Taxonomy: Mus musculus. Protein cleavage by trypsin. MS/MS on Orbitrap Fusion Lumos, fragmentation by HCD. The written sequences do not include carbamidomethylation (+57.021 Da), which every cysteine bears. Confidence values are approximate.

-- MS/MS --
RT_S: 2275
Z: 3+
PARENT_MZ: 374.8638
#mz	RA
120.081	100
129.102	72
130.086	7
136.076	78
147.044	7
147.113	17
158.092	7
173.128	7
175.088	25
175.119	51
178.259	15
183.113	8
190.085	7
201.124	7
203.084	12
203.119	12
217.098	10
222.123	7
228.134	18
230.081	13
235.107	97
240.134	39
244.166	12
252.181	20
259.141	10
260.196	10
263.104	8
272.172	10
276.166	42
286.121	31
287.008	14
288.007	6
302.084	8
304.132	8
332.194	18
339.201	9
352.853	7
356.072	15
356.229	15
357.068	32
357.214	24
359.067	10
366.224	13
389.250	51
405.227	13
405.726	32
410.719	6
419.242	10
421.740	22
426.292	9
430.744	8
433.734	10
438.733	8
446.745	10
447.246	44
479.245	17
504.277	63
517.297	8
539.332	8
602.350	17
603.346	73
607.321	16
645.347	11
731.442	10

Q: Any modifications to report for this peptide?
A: No, there is none to report.

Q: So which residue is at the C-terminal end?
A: Arginine, symbol R.

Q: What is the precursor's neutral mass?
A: 1121.570 Da. Working: subtract the proton mass 1.00728 from the m/z, then multiply by 3.

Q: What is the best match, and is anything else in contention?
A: {"DFEKVDLTR": 0.99}

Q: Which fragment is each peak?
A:
  120.081 imm F
  158.092 y1-NH3
  175.119 y1
  235.107 a2
  259.141 y2-NH3
  263.104 b2
  276.166 y2
  339.201 int. EKV-H2O
  357.214 int. EKV
  366.224 y6²⁺
  389.250 y3
  421.740 y7-H2O²⁺
  430.744 y7²⁺
  504.277 y4
  603.346 y5
  731.442 y6

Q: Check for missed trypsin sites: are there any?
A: 1, namely after K4.

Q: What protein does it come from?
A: Ketohexokinase (Khk, P97328), residues 124 to 132.

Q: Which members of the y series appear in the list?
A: y1, y2, y3, y4, y5, y6 and y7.